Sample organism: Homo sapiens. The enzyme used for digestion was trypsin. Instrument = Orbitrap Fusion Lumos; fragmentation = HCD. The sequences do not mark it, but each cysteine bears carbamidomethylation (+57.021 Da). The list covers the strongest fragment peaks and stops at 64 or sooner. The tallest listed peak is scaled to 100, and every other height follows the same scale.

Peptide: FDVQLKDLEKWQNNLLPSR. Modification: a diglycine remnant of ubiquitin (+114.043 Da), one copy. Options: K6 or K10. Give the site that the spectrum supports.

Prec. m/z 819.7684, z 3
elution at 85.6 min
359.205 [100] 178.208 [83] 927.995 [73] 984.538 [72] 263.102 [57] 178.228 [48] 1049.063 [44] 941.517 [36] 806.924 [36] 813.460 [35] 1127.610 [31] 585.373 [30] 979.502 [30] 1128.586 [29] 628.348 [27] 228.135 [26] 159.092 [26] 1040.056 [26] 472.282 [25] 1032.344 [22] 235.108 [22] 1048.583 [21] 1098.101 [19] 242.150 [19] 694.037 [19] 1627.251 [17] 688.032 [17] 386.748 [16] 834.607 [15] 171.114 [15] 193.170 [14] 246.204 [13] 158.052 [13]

The ion evidence from y10^2 at 628.348 and y13^2 at 806.924 matches a modified K6 and not a modification on K10. It sits on K6: FDVQLK(gg)DLEKWQNNLLPSR.

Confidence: almost certain, 99%
Matched peaks: 159.092 -> W immonium; 228.135 -> y4-NH3^2; 235.108 -> a2; 242.150 -> int. QL; 263.102 -> b2; 359.205 -> y3; 472.282 -> y4; 585.373 -> y5; 628.348 -> y10^2; 806.924 -> y13^2; 813.460 -> y7; 927.995 -> y14^2; 941.517 -> y8; 984.538 -> y15^2; 1040.056 -> y16-NH3^2; 1098.101 -> y17^2; 1127.610 -> y9